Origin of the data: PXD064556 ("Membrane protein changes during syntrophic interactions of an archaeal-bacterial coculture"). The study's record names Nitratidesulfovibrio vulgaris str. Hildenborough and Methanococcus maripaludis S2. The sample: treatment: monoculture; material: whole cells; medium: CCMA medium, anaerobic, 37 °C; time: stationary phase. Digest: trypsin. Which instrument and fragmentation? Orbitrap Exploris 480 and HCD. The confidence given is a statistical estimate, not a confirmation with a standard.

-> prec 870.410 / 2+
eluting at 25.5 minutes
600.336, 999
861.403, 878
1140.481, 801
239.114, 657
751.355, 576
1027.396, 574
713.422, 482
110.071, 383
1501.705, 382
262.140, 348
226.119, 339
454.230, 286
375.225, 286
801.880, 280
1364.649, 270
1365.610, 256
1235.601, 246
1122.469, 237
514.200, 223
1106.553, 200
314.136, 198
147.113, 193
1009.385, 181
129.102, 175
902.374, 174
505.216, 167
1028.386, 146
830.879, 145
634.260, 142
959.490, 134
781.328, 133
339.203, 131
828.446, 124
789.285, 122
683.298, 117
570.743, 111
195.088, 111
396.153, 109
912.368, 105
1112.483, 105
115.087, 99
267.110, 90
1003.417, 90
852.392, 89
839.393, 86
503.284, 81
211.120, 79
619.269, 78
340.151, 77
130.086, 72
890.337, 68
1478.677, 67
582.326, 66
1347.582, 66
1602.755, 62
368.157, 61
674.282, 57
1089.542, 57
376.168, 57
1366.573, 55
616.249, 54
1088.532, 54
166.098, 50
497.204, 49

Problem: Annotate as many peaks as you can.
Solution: 110.07 is immonium H, 129.10 is y1-H2O, 130.09 is y1-NH3, 147.11 is y1, 211.12 is a2, 226.12 is int. PQ, 239.11 is b2, 262.14 is y2, 267.11 is int. HE, 339.20 is int. LPQ, 368.16 is int. THE, 375.23 is y3, 396.15 is int. HEE, 454.23 is int. DLPQ, 497.20 is int. THEE, 503.28 is y4, 505.22 is b4, 514.20 is b8^2+, 570.74 is b9^2+, 582.33 is y5-H2O, 600.34 is y5, 616.25 is b5-H2O, 619.27 is b10^2+, 634.26 is b5, 683.30 is b11^2+, 713.42 is y6, 751.36 is y12^2+, 781.33 is b6, 801.88 is y13^2+, 828.45 is y7, 861.40 is p-H2O^2+, 912.37 is b7, 959.49 is y8, 1009.39 is b8-H2O, 1027.40 is b8, 1106.55 is y9, 1112.48 is a9, 1122.47 is b9-H2O, 1140.48 is b9, 1235.60 is y10, 1347.58 is b11-H2O, 1364.65 is y11, 1478.68 is b12, 1501.71 is y12, 1602.76 is y13

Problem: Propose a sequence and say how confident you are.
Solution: HTHEEFMDLPQIDK [confident]